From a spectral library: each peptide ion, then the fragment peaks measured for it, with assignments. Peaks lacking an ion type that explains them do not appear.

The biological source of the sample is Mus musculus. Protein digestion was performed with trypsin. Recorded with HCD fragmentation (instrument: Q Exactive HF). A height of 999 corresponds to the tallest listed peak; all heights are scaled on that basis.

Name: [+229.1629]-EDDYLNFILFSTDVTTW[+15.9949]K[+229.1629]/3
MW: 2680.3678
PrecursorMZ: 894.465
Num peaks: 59
120.081 677 immonium F
136.076 31 immonium Y
201.124 16 int(VT)
207.113 17 int(FS-CO)
217.082 18 int(TD)
227.175 21 int(IL)
228.135 47 int(LN)
230.171 137 cleaved tag
233.165 64 int(FI-CO)
234.124 30 int(NF-CO)
235.108 39 int(FS)
261.160 57 int(FI)
262.119 16 int(NF)
286.104 24 int(STD-H2O)
298.140 20 int(TDV-H2O)
304.114 37 int(STD)
316.150 16 int(TDV)
330.181 34 int(LFS-H2O)
348.192 27 int(LFS)
359.213 12 b1
374.242 12 int(FIL)
375.203 15 int(LNF)
376.276 218 y1
451.182 45 int(FSTD)
474.241 31 b2
560.340 999 y2-H2O
578.351 128 y2
589.267 135 b3
661.388 32 y3-H2O
679.398 154 y3
752.330 258 b4
762.437 26 y4-H2O
780.446 265 y4
837.422 22 a5
865.414 214 b5
879.513 97 y5
951.461 20 a6
979.458 652 b6
994.541 82 y6
1077.579 12 y7-H2O
1095.589 61 y7
1098.528 48 a7
1126.526 461 b7
1164.607 15 y8-H2O
1182.622 82 y8
1211.621 16 a8
1212.620 21 a8+i
1222.591 16 b8-NH3
1239.611 207 b8
1240.614 243 b8+i
1311.678 13 y9-H2O
1312.678 13 y9-H2O+i
1329.690 53 y9
1330.694 66 y9+i
1352.696 109 b9
1353.699 133 b9+i
1442.774 23 y10
1499.757 17 b10
1500.768 29 b10+i
Match probability: 0.90

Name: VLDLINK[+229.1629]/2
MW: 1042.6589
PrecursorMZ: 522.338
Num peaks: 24
185.165 377 a2
199.181 54 int(LI-CO)
201.124 128 int(LD-CO)
213.160 235 b2
227.176 24 int(LI)
229.118 139 int(LD)
230.170 145 cleaved tag
328.187 590 b3
342.202 117 int(LDL)
376.276 223 y1
413.276 81 a4
441.271 69 b4
455.286 11 int(LDLI)
472.311 17 y2-H2O
473.292 95 y2-NH3
490.319 999 y2
586.376 25 y3-NH3
603.403 560 y3
699.463 10 y4-NH3
716.487 170 y4
813.505 15 y5-H2O
814.487 31 y5-NH3
831.514 389 y5
944.594 16 y6
Match probability: 0.99

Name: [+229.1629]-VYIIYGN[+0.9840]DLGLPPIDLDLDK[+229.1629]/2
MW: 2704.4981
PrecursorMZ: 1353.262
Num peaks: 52
136.076 21 immonium Y
230.170 421 cleaved tag
249.160 16 int(YI-CO)
277.155 20 int(YI)
301.244 166 a1
308.197 19 int(LPP)
326.171 15 int(PID)
329.239 357 b1
359.250 15 y1-NH3
376.276 669 y1
423.224 76 int(PPID)
464.308 62 a2
491.303 155 y2
492.303 685 b2
536.309 19 int(PPIDL)
577.392 153 a3
604.387 436 y3
605.387 999 b3
651.335 87 int(PPIDLD)
690.474 58 a4
718.471 719 b4
719.413 107 y4
832.498 332 y5
853.539 52 a5
881.534 309 b5
938.555 155 b6
947.525 116 y6
1053.583 235 b7
1060.608 23 y7
1157.663 108 y8
1168.611 201 b8
1236.705 63 y9-H2O
1254.716 909 y9
1281.697 76 b9
1310.715 15 a10
1338.717 191 b10
1367.802 52 y10
1423.806 82 a11
1424.816 133 y11
1433.794 15 b11-H2O
1451.801 254 b11
1537.906 90 y12
1635.919 13 y13-NH3
1652.932 87 y13
1767.964 30 y14
1824.984 42 y15
1825.983 62 y15+i
1874.022 13 b15
1875.033 16 b15+i
1988.043 46 y16
2101.146 15 y17
2102.127 34 b17
Match probability: 0.99

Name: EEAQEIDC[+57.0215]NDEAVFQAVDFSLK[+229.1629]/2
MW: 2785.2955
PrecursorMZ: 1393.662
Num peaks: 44
101.072 52 immonium Q
120.081 40 immonium F
200.103 293 int(AQ)
230.171 347 cleaved tag
231.098 44 a2
240.098 36 int(QE-H2O)
241.082 149 b2-H2O
243.134 37 int(EI)
258.109 204 int(QE)
259.093 146 b2
275.081 35 int(C[+57.0215]N)
276.066 58 int(DC[+57.0215])
311.136 73 int(EAQ-H2O)
312.119 299 b3-H2O
329.146 354 int(EAQ)
330.130 98 b3
371.193 76 int(QEI)
376.276 999 y1
390.109 91 int(DC[+57.0215]N)
430.157 48 int(NDEA)
440.178 270 b4-H2O
458.189 163 b4
486.220 46 int(QEID)
489.360 382 y2
505.135 84 int(DC[+57.0215]ND)
519.151 39 int(C[+57.0215]NDE)
569.221 435 b5-H2O
576.392 651 y3
587.231 254 b5
682.305 93 b6-H2O
700.315 80 b6
723.461 823 y4
838.488 837 y5
937.556 454 y6
1008.594 624 y7
1118.639 66 y8-H2O
1119.630 170 y8-NH3
1136.653 319 y8
1283.722 830 y9
1382.790 275 y10
1453.832 173 y11
1582.866 91 y12
1697.903 56 y13
2087.005 43 y16
Match probability: 0.99

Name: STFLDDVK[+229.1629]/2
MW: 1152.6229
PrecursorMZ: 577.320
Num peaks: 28
120.081 999 immonium F
161.092 54 a2
171.077 112 b2-H2O
189.087 107 b2
201.123 18 int(LD-CO)
221.129 36 int(TF-CO)
229.119 22 int(LD)
230.170 107 cleaved tag
233.165 231 int(FL-CO)
249.124 32 int(TF)
261.160 73 int(FL)
318.145 487 b3-H2O
336.155 106 b3
344.145 42 int(LDD)
359.249 12 y1-NH3
376.187 60 int(FLD)
376.276 565 y1
421.245 15 a4
449.240 14 b4
475.344 501 y2
491.215 32 int(FLDD)
572.359 11 y3-H2O
590.371 449 y3
687.387 46 y4-H2O
705.398 948 y4
800.473 18 y5-H2O
818.483 362 y5
965.550 85 y6
Match probability: 0.99

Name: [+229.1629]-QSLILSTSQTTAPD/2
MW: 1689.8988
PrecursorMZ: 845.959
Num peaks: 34
101.071 39 immonium Q
171.077 33 int(ST-H2O)
189.087 40 int(ST)
212.103 36 int(QT-H2O)
213.087 28 y2-H2O
216.098 60 int(SQ)
230.113 29 int(QT)
230.170 109 cleaved tag
231.098 999 y2
299.136 54 int(TSQ-H2O)
302.135 79 y3
317.146 26 int(TSQ)
358.230 41 b1
445.261 47 b2
530.351 25 a3
540.334 22 b3-H2O
558.346 248 b3
643.435 24 a4
671.429 584 b4
784.513 548 b5
853.535 84 b6-H2O
871.545 253 b6
954.582 151 b7-H2O
972.593 115 b7
1041.615 125 b8-H2O
1059.626 140 b8
1169.677 48 b9-H2O
1187.688 77 b9
1288.733 43 b10
1371.768 68 b11-H2O
1389.787 39 b11
1390.786 41 b11+i
1442.796 54 b12-H2O
1460.817 29 b12
Match probability: 0.99